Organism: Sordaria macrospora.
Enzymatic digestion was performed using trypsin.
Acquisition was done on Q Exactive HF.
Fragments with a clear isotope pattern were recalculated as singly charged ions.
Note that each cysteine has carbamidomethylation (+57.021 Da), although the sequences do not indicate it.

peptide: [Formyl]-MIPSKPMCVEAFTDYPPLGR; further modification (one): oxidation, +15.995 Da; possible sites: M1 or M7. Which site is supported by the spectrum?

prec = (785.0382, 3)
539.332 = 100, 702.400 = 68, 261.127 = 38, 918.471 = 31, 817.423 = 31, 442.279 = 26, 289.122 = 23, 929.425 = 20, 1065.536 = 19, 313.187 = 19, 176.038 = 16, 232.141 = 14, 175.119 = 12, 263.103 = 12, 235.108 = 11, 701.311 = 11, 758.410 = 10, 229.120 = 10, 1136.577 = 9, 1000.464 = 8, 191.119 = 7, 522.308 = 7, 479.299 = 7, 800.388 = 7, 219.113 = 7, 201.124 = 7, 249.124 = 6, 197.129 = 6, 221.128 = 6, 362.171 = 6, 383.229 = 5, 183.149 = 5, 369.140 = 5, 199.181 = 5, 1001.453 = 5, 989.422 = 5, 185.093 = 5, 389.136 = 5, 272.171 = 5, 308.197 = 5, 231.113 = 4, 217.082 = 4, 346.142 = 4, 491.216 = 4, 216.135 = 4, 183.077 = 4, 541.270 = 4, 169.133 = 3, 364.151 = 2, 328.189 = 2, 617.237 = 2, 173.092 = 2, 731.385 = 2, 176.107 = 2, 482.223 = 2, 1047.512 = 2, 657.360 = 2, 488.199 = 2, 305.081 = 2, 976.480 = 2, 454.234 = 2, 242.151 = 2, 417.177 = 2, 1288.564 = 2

The ions b1 at 176.038 and b2 at 289.122 fit M1 and not M7. The modification is located at M1, i.e. [Formyl]-M[Oxidation]IPSKPMCVEAFTDYPPLGR.

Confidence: 85%
Fragment assignments:
  175.119 y1
  176.038 b1
  185.093 int. PS
  191.119 int. AF-CO
  201.124 int. VE-CO
  216.135 int. SK
  217.082 int. TD
  219.113 int. AF
  221.128 int. FT-CO
  229.120 int. VE
  231.113 int. FT-H2O
  232.141 y2
  249.124 int. FT
  261.127 a2
  289.122 b2
  308.197 int. PPL
  313.187 int. PSK
  346.142 int. FTD-H2O
  364.151 int. FTD
  442.279 y4
  488.199 int. PMCV
  522.308 y5-NH3
  539.332 y5
  701.311 int. PSKPMC
  702.400 y6
  800.388 y7-NH3
  817.423 y7
  918.471 y8
  989.422 b8
  1065.536 y9
  1136.577 y10